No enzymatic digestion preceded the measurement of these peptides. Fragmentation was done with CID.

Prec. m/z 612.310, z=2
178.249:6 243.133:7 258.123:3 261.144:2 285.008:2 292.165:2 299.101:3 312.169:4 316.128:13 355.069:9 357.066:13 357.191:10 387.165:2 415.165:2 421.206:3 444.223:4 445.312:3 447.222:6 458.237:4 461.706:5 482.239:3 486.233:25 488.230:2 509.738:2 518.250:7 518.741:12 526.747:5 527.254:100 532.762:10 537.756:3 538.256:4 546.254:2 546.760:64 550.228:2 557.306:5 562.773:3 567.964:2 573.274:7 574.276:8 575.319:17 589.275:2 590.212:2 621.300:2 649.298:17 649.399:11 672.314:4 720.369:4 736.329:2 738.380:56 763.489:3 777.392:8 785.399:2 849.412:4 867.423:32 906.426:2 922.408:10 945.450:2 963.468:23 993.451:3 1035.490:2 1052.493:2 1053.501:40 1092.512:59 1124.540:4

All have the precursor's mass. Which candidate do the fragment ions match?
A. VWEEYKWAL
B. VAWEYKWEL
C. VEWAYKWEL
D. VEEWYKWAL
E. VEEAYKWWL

Candidate B, VAWEYKWEL. Per candidate, the matched b and y ions number 4 for A, 17 for B, 13 for C, 4 for D and 6 for E.

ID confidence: 0.99
Peak assignments: 261.144 is y2; 447.222 is y3; 575.319 is y4; 738.380 is y5; 867.423 is y6; 1053.501 is y7; 527.254 is y7^2; 1124.540 is y8; 562.773 is y8^2; 357.191 is b3; 486.233 is b4; 649.298 is b5; 777.392 is b6; 963.468 is b7; 482.239 is b7^2; 1092.512 is b8; 546.760 is b8^2; 243.133 is y2-H2O; 557.306 is y4-H2O; 720.369 is y5-H2O; 849.412 is y6-H2O; 1035.490 is y7-H2O; 518.250 is y7-H2O^2; 518.741 is y7-NH3^2; 537.756 is b8-H2O^2; 458.237 is a4; 621.300 is a5; 258.123 is internal-AW; 292.165 is internal-YK; 316.128 is internal-WE; 387.165 is internal-AWE; 421.206 is internal-EYK; 444.223 is internal-KWE; 550.228 is internal-AWEY; 538.256 is b8-H2O^2 M+1